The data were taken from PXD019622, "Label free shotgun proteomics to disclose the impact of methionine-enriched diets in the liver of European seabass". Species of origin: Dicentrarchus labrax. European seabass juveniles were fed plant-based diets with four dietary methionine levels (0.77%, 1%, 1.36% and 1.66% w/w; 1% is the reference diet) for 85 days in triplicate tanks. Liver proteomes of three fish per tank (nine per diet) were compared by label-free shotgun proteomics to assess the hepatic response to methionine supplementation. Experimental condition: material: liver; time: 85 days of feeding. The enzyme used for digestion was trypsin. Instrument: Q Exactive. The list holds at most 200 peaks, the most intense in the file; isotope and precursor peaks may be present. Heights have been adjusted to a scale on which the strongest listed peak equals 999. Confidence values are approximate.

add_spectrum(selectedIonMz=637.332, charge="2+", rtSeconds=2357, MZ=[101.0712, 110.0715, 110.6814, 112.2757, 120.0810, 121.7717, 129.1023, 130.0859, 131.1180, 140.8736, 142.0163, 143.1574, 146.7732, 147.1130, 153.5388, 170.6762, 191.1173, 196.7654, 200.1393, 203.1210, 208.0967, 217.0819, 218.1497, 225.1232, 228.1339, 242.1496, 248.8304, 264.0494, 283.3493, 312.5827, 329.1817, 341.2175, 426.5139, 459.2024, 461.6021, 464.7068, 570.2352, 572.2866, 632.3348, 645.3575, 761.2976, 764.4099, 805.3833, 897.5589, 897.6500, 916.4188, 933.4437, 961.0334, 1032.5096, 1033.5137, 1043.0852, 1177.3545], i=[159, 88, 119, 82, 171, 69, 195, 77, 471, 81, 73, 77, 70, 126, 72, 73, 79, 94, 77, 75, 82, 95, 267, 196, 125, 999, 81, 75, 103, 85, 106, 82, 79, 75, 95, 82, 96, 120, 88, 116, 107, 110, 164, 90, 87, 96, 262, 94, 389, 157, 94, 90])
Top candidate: LQVQC[Carbamidomethyl]ANIEAK (secure)
Molecular formula: C53H92N16O18S; Theoretical neutral mass: 1272.6496 Da; Intensity explained: 52%; Bonds covered: 6 of 10; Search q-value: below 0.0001; Organism: Dicentrarchus labrax; Neutral mass: 1272.649 Da; Residues the ladder does not order: L1-Q2, A6-E9
Identified fragments:
- b2, 242.1496
- y9, 1032.5096
- y2, 218.1497
- y8, 933.4437
- b2-17, 225.1232
- y1-18, 129.1023
- y7, 805.3833
- Q immonium, 101.0712
- y9 iso1, 1033.5137
- y1, 147.1130
- int QV, 228.1339
- y6, 645.3575
- y3-18, 329.1817
- y8-17, 916.4188
- b3, 341.2175
- y1-17, 130.0859
- y2-18, 200.1393
- int VQC[Carbamidomethyl]A, 459.2024